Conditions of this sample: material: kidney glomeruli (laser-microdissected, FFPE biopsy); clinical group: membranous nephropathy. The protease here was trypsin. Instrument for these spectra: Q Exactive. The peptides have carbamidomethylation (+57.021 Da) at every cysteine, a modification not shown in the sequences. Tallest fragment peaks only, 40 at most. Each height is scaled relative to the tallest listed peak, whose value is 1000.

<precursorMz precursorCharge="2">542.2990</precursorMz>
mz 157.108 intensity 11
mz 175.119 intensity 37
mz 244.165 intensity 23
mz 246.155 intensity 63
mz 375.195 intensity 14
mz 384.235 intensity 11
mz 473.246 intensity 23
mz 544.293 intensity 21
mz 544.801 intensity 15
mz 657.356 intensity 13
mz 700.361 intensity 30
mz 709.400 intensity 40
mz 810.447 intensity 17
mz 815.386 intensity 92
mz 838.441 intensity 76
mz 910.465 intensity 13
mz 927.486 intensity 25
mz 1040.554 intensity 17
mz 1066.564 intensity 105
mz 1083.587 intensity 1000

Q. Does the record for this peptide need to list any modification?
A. Negative.

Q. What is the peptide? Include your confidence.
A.
1) RQVPVEEAR - 99%

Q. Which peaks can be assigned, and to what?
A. [(175.119, "y1"), (246.155, "y2"), (375.195, "y3"), (700.361, "y6"), (927.486, "y8"), (384.235, "b3"), (709.400, "b6"), (838.441, "b7"), (157.108, "y1-H2O"), (910.465, "y8-NH3"), (810.447, "a7"), (1083.587, "prec")]

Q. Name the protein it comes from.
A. Ras-related protein Ral-B (RALB, P11234), residues 136 to 144.